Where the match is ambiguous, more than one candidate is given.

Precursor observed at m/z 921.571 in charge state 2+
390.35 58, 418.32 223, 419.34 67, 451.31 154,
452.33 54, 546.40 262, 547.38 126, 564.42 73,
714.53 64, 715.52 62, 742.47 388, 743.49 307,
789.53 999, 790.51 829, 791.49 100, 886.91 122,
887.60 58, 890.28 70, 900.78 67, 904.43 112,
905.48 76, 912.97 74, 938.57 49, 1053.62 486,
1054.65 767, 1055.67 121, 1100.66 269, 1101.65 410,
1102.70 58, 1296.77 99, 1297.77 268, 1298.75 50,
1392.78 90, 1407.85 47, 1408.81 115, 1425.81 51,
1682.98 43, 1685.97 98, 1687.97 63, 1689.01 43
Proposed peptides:
- (+304.21)-IQPVPVDPQIK(+304.21), 0.99
PTMs: a TMTpro tag on the N-terminus and a TMTpro tag on K11
Molecular formula: C73[13C]14H146N16[15N]4O22
Bond coverage: 7 of 10
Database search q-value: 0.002
Species: Homo sapiens
Measured neutral mass: 1841.127 Da
Stretches of unproven order: P3-V4, P5-V6, P8-Q9
Explained peaks:
  390.35 a1
  418.32 b1
  419.34 b1 iso1
  451.31 y1
  452.33 y1 iso1
  546.40 b2
  564.42 y2
  714.53 a4
  742.47 b4
  789.53 y4
  887.60 y5-NH3
  904.43 y5
  905.48 y5 iso1
  938.57 b6
  1053.62 b7
  1100.66 y7
  1296.77 y9
  1407.85 y10-NH3

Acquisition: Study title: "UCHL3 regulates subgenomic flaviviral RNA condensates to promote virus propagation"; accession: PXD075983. Organism of origin: Homo sapiens. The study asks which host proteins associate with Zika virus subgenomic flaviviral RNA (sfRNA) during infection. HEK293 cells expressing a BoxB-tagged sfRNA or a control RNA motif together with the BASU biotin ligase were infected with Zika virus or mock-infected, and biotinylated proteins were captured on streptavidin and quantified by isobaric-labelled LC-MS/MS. Recorded for this sample: strain: HEK293; material: streptavidin pulldown of cell lysate; extract: biotinylated proteins (BASU proximity labelling, streptavidin enrichment); mixed conditions: ZIKV sfRNA-BoxB or control RNA motif, Zika virus or mock infection. Enzyme used for proteolysis: trypsin. Spectra were recorded on Q Exactive HF using CID fragmentation. Low-resolution MS/MS; allow 0.5 m/z on fragment masses.